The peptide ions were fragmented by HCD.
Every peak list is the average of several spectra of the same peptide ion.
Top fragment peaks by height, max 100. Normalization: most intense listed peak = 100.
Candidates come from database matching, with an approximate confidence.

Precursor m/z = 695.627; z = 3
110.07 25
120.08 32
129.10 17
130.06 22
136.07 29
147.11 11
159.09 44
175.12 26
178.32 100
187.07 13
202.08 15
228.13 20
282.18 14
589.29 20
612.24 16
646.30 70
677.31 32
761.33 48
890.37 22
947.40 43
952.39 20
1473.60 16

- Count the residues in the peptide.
  Length: 17 residues.

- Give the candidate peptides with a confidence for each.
  SNSWHPENWGEDGPWMR 0.99

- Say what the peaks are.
  y1 175.12, y4 589.29, y5 646.30, y6 761.33, y7 890.37, y8 947.40, y12 1473.60, b2 202.08, b5 612.24, b8 952.39, internal GE 187.07, H immonium 110.07, W immonium 159.09